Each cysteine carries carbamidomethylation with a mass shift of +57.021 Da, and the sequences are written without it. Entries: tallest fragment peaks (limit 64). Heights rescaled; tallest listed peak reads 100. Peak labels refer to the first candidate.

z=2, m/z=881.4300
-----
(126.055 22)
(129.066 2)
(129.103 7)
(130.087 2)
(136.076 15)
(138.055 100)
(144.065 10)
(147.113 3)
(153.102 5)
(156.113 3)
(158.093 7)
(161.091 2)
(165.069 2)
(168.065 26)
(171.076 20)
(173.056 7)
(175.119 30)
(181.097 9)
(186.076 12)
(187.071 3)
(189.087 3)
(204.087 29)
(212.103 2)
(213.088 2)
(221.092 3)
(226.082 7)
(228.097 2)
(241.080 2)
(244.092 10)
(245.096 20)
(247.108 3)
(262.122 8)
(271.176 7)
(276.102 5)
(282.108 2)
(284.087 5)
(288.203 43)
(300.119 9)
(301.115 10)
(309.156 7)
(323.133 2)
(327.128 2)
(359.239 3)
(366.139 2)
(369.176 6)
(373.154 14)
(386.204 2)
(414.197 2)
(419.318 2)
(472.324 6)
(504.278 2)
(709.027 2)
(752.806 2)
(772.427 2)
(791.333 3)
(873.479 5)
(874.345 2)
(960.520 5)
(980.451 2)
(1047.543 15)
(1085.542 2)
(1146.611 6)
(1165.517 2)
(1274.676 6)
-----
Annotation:
ion	m/z
y2	288.203
y1	175.119
y10	1047.543
int. PM[Oxidation]Q	373.154
int. GNE	301.115
b2	244.092
y1-17	158.093
b2-18	226.082
y2-17	271.176
y4	472.324
y11	1146.611
y12	1274.676
y8	873.479
y9	960.520
y3	359.239
y7	772.427
b3-18	323.133
int. GNEL	414.197
Possible peptides: {"ENPM[Oxidation]QVSSTGNELAIR": "90%"}
Molecular formula: C71H120N22O28S | Monoisotopic mass: 1760.8363 Da | Error: +5.2 ppm | Share of listed intensity explained: 32% | Measured neutral mass: 1760.845 Da | Order not fixed by the main ion series: E1-N2, P3-M4, G10-E12

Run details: Sampled organism(s): Homo sapiens. Sample conditions: material: urinary exosomes. Fragment ions were generated by HCD.